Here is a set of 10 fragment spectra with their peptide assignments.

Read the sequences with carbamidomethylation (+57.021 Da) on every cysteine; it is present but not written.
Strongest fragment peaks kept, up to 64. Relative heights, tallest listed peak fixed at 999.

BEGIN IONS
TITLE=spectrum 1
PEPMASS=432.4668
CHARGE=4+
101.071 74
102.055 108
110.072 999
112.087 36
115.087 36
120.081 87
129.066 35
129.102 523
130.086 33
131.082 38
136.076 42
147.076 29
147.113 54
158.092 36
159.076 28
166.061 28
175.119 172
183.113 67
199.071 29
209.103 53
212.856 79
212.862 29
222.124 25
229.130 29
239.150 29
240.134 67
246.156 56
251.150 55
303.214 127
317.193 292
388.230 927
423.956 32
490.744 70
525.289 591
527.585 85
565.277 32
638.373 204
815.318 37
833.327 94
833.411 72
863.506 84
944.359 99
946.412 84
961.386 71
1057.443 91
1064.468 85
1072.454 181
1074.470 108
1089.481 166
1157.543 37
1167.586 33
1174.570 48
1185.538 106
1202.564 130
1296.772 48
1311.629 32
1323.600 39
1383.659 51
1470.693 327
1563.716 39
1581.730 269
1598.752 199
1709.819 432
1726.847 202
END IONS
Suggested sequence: KQSTDRDEELHAAAR (prob. 0.99)
Mods: none | Error: -0.8 ppm | Order taken from the database: T4-D5, R6-E9
Annotation: 101.071 = Imm-Q, 102.055 = Imm-E, 110.072 = Imm-H, 112.087 = Imm-R-NH3, 120.081 = b2-H2O++, 158.092 = y1-NH3, 175.119 = y1, 209.103 = int(HA), 229.130 = y2-NH3, 239.150 = b2-H2O, 240.134 = b2-NH3, 246.156 = y2, 251.150 = int(LH), 317.193 = y3, 388.230 = y4, 525.289 = y5, 638.373 = y6, 1072.454 = b9-NH3, 1089.481 = b9, 1167.586 = y10, 1174.570 = a10, 1185.538 = b10-NH3, 1202.564 = b10, 1383.659 = y12, 1470.693 = y13, 1581.730 = y14-NH3, 1598.752 = y14, 1726.847 = parent

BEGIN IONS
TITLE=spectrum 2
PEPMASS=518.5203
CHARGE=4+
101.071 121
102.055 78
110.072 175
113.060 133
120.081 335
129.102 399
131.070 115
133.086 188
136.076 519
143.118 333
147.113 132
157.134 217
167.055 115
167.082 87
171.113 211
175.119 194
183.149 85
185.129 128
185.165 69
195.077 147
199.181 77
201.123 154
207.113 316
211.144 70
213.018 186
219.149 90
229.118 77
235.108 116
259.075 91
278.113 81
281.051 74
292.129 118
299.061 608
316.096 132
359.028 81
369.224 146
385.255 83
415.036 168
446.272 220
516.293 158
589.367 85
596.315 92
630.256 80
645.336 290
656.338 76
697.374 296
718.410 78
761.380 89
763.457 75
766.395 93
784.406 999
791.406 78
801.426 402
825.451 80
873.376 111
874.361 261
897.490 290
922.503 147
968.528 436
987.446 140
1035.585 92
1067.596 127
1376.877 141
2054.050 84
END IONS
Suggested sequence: QM[Oxidation]GLSDKDIVALSGGHTLGR (prob. 0.90)
Mods: oxidation on M2 | Error: -0.3 ppm | Order taken from the database: Q1-I9, G14-H16, T17-G19
Annotation: 101.071 = a1, 110.072 = Imm-H, 175.119 = y1, 259.075 = b2-NH3, 316.096 = b3-NH3, 446.272 = y4, 630.256 = b6-H2O, 697.374 = y7, 766.395 = y8-H2O, 784.406 = y8, 873.376 = b8-H2O, 874.361 = b8-NH3, 897.490 = y9, 968.528 = y10, 987.446 = b9-NH3, 1067.596 = y11

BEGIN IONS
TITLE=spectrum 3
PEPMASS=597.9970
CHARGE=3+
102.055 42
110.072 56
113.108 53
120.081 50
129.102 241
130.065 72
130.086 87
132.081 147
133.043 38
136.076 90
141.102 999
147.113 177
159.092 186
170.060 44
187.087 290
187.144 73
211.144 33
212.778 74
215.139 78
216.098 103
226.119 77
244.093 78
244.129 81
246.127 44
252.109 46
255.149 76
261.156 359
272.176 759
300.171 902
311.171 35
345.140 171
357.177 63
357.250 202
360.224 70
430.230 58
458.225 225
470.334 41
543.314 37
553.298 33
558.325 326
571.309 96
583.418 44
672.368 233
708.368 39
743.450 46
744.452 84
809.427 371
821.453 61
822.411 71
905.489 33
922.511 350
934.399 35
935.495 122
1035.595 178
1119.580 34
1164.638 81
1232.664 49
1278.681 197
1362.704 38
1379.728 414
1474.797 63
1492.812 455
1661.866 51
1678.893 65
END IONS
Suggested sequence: LWITNEIIHNPTVNK (prob. 0.99)
Mods: none | Error: +0.7 ppm | Order taken from the database: P11-T12
Annotation: 102.055 = Imm-E, 110.072 = Imm-H, 129.102 = y1-H2O, 130.086 = y1-NH3, 147.113 = y1, 159.092 = Imm-W, 187.144 = int(IT-CO), 215.139 = int(IT), 216.098 = int(TN), 244.093 = int(NE), 244.129 = y2-NH3, 252.109 = int(HN), 261.156 = y2, 272.176 = a2, 300.171 = b2, 345.140 = int(TNE), 357.177 = int(NEI), 360.224 = y3, 458.225 = int(ITNE), 558.325 = y5, 672.368 = y6, 708.368 = b12-NH3++, 809.427 = y7, 905.489 = y8-NH3, 922.511 = y8, 1035.595 = y9, 1164.638 = y10, 1278.681 = y11, 1362.704 = y12-NH3, 1379.728 = y12, 1474.797 = y13-H2O, 1492.812 = y13, 1661.866 = y14-NH3, 1678.893 = y14

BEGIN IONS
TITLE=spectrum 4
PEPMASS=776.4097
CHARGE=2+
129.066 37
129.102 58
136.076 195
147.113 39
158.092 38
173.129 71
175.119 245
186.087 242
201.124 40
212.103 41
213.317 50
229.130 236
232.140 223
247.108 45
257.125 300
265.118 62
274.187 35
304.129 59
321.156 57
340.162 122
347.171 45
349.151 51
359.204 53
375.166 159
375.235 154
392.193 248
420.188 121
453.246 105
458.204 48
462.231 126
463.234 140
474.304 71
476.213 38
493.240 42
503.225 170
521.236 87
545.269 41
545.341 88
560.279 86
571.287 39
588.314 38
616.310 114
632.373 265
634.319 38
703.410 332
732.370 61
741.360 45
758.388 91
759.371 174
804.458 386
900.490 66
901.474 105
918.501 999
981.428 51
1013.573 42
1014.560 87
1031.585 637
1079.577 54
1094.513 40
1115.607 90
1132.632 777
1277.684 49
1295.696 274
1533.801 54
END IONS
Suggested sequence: AGGAYTLNTASAVTVR (prob. 0.99)
Mods: none | Error: -0.3 ppm | Order taken from the database: A1-G2
Annotation: 129.066 = b2, 136.076 = Imm-Y, 158.092 = a3, 173.129 = int(VT-CO), 175.119 = y1, 186.087 = b3, 201.124 = int(VT), 229.130 = a4, 247.108 = int(YT-H2O), 257.125 = b4, 265.118 = int(YT), 274.187 = y2, 349.151 = int(GGAY), 375.235 = y3, 392.193 = a5, 420.188 = b5, 474.304 = y4, 493.240 = a6, 503.225 = b6-H2O, 521.236 = b6, 545.341 = y5, 616.310 = b7-H2O, 632.373 = y6, 634.319 = b7, 703.410 = y7, 804.458 = y8, 900.490 = y9-H2O, 901.474 = y9-NH3, 918.501 = y9, 1013.573 = y10-H2O, 1014.560 = y10-NH3, 1031.585 = y10, 1115.607 = y11-NH3, 1132.632 = y11, 1277.684 = y12-H2O, 1295.696 = y12

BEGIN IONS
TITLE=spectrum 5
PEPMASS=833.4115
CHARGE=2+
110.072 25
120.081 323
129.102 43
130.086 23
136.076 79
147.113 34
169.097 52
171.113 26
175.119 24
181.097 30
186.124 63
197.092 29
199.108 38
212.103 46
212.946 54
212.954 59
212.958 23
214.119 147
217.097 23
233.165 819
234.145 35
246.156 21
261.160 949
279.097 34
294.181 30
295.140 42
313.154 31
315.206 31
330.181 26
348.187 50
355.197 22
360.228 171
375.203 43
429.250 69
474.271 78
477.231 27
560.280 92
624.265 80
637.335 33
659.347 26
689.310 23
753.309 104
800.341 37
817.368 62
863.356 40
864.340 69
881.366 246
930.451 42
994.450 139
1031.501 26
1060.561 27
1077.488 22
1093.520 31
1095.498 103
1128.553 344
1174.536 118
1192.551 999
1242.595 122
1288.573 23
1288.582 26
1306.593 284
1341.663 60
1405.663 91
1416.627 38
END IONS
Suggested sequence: FIVNPTIQEM[Oxidation]ENSK (prob. 0.99)
Mods: oxidation on M10 | Error: +0.3 ppm | Order taken from the database: F1-I2
Annotation: 120.081 = Imm-F, 129.102 = y1-H2O, 130.086 = y1-NH3, 147.113 = y1, 171.113 = int(PT-CO), 181.097 = int(PT-H2O), 186.124 = int(VN-CO), 199.108 = int(PT), 212.103 = int(NP), 214.119 = int(VN), 233.165 = a2, 234.145 = y2, 261.160 = b2, 348.187 = y3, 360.228 = b3, 474.271 = b4, 477.231 = y4, 624.265 = y5, 689.310 = y6-CH4SO, 753.309 = y6, 817.368 = y7-CH4SO, 863.356 = y7-H2O, 864.340 = y7-NH3, 881.366 = y7, 930.451 = y8-CH4SO, 994.450 = y8, 1031.501 = y9-CH4SO, 1077.488 = y9-H2O, 1095.498 = y9, 1128.553 = y10-CH4SO, 1174.536 = y10-H2O, 1192.551 = y10, 1242.595 = y11-CH4SO, 1288.582 = y11-H2O, 1306.593 = y11, 1341.663 = y12-CH4SO, 1405.663 = y12

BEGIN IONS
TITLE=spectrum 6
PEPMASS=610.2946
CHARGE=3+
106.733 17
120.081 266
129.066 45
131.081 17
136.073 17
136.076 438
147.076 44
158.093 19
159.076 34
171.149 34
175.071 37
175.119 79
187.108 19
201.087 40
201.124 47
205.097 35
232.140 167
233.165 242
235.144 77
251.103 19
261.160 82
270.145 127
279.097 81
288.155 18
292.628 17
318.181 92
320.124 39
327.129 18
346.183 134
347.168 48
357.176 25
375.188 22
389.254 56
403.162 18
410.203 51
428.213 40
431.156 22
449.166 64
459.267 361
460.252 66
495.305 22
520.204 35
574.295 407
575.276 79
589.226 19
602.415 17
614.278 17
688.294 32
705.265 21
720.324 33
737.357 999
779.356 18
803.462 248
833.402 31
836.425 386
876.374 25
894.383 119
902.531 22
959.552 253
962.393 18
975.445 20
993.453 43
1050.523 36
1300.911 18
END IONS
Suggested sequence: SSLSAEGFDVVYDINGR (prob. 0.99)
Mods: none | Error: -1.1 ppm | Order taken from the database: A5-F8
Annotation: 120.081 = Imm-F, 131.081 = int(SA-CO), 136.076 = Imm-Y, 147.076 = a2, 158.093 = y1-NH3, 159.076 = int(SA), 175.071 = b2, 175.119 = y1, 201.087 = int(AE), 201.124 = int(SL), 205.097 = int(GF), 232.140 = y2, 251.103 = int(YD-CO), 270.145 = b3-H2O, 279.097 = int(YD), 288.155 = b3, 320.124 = int(GFD), 346.183 = y3, 357.176 = b4-H2O, 375.188 = b4, 410.203 = y7-NH3++, 428.213 = b5-H2O, 449.166 = int(EGFD), 459.267 = y4, 574.295 = y5, 614.278 = b7-H2O, 720.324 = y6-NH3, 737.357 = y6, 779.356 = b8, 836.425 = y7, 876.374 = b9-H2O, 894.383 = b9, 975.445 = b10-H2O, 993.453 = b10, 1050.523 = y9

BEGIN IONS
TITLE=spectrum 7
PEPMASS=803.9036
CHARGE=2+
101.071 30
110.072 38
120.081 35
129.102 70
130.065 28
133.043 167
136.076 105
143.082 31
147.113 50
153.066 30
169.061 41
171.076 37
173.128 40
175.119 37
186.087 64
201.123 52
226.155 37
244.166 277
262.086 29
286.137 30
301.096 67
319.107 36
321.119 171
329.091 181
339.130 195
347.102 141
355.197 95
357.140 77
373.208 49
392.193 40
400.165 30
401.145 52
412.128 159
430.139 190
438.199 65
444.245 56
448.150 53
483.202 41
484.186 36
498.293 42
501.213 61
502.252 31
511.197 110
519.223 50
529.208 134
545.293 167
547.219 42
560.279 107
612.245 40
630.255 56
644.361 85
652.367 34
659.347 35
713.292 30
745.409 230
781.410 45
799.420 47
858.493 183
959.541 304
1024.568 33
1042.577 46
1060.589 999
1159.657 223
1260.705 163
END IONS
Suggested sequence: EGCTVTTLTVTAEPK (prob. 0.99)
Mods: only the fixed ones | Error: +0.4 ppm | Order taken from the database: E1-C3
Annotation: 129.102 = y1-H2O, 133.043 = Imm-C(cam), 147.113 = y1, 169.061 = b2-H2O, 173.128 = int(TV-CO), 201.123 = int(TV), 226.155 = y2-H2O, 244.166 = y2, 262.086 = int(CT), 319.107 = a3, 329.091 = b3-H2O, 347.102 = b3, 355.197 = y3-H2O, 373.208 = y3, 430.139 = b4-H2O, 444.245 = y4, 448.150 = b4, 519.223 = a5, 529.208 = b5-H2O, 545.293 = y5, 547.219 = b5, 630.255 = b6-H2O, 644.361 = y6, 745.409 = y7, 858.493 = y8, 959.541 = y9, 1042.577 = y10-H2O, 1060.589 = y10, 1159.657 = y11, 1260.705 = y12

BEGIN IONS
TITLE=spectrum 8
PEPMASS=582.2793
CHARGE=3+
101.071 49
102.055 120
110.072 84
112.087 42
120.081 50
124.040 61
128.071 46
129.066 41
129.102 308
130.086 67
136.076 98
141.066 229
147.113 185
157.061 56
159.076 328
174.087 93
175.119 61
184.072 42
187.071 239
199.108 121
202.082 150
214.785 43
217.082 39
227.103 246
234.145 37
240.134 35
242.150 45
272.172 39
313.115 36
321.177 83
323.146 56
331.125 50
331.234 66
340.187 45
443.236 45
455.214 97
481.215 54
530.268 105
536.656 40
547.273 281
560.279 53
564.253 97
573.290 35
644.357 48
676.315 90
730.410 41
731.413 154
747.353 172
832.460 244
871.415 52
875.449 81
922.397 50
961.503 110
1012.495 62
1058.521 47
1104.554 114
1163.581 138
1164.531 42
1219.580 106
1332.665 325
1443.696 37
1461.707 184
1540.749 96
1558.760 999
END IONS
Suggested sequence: GEPEIDTQKAEPESSK (prob. 0.99)
Mods: none | Error: -0.1 ppm | Order taken from the database: G1-E2, T7-Q8, P12-E13
Annotation: 101.071 = Imm-Q, 102.055 = Imm-E, 129.102 = y1-H2O, 130.086 = y1-NH3, 147.113 = y1, 159.076 = a2, 187.071 = b2, 199.108 = int(EP-CO), 217.082 = int(DT), 227.103 = int(EP), 234.145 = y2, 321.177 = y3, 340.187 = int(PEI), 455.214 = int(PEID), 547.273 = y5, 676.315 = y6, 747.353 = y7, 875.449 = y8, 1104.554 = y10, 1219.580 = y11, 1332.665 = y12, 1443.696 = y13-H2O, 1461.707 = y13, 1540.749 = y14-H2O, 1558.760 = y14

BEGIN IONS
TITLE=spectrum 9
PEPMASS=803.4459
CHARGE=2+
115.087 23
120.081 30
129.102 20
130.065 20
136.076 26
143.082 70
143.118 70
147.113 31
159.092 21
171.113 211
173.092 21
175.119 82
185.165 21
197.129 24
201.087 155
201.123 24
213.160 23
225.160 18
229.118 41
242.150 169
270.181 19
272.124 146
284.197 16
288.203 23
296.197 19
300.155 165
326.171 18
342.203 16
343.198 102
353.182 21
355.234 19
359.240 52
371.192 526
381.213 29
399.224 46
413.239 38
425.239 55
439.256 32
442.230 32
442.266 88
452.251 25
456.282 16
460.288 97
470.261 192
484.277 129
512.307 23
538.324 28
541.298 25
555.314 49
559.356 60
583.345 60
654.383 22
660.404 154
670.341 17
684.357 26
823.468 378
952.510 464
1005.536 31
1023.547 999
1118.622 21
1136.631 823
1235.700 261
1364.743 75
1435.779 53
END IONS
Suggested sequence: VAAEVIAEYTVTALR (prob. 0.99)
Mods: none | Error: -0.1 ppm | Order taken from the database: V1-A2
Annotation: 115.087 = int(AA-CO), 136.076 = Imm-Y, 143.082 = int(AA), 143.118 = a2, 171.113 = b2, 173.092 = int(TA), 175.119 = y1, 185.165 = int(VI-CO), 201.087 = int(AE), 201.123 = int(TV), 213.160 = int(VI), 229.118 = int(EV), 242.150 = b3, 272.124 = int(AAE), 284.197 = int(VIA), 288.203 = y2, 300.155 = int(AEV), 342.203 = int(EVI), 343.198 = a4, 353.182 = b4-H2O, 359.240 = y3, 371.192 = b4, 413.239 = int(AEVI), 442.266 = a5, 452.251 = b5-H2O, 460.288 = y4, 470.261 = b5, 559.356 = y5, 583.345 = b6, 654.383 = b7, 660.404 = y6, 823.468 = y7, 952.510 = y8, 1005.536 = y9-H2O, 1023.547 = y9, 1118.622 = y10-H2O, 1136.631 = y10, 1235.700 = y11, 1364.743 = y12, 1435.779 = y13

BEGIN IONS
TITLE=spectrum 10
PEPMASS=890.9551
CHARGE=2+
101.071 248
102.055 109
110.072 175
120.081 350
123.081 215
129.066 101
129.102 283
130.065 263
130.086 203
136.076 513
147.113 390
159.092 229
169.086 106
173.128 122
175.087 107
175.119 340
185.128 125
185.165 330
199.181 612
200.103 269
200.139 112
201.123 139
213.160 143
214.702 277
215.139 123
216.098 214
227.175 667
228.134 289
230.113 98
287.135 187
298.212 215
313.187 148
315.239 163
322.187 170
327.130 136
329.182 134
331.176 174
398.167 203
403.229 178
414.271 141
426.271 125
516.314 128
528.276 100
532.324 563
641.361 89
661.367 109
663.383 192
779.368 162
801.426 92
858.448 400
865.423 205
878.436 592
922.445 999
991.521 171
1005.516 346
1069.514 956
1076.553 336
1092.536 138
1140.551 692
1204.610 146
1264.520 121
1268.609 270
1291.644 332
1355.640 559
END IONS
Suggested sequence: LLAQSQAFGGM[Oxidation]EPIFR (prob. 0.99)
Mods: oxidation on M11 | Error: -1.2 ppm | Order taken from the database: G10-M11, P13-I14
Annotation: 101.071 = Imm-Q, 102.055 = Imm-E, 120.081 = Imm-F, 175.119 = y1, 185.128 = int(LA), 199.181 = a2, 200.103 = int(AQ), 216.098 = int(QS), 227.175 = b2, 287.135 = int(AQS), 298.212 = b3, 313.187 = int(LAQ), 322.187 = y2, 426.271 = b4, 532.324 = y4, 641.361 = b6, 661.367 = y5, 801.426 = y7-CH4SO, 858.448 = y8-CH4SO, 865.423 = y7, 922.445 = y8, 1005.516 = y9-CH4SO, 1069.514 = y9, 1076.553 = y10-CH4SO, 1140.551 = y10, 1204.610 = y11-CH4SO, 1268.609 = y11, 1291.644 = y12-CH4SO, 1355.640 = y12

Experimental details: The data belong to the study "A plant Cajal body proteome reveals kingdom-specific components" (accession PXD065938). This one is from Nicotiana benthamiana. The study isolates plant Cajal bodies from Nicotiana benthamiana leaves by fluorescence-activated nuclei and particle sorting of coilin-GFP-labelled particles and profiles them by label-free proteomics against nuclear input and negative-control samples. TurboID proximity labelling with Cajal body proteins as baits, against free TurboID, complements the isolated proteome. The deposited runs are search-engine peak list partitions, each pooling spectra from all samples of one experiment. Digestion of the proteins employed trypsin. Multiply charged fragments may be listed at their singly charged m/z, since the data were charge-deconvoluted.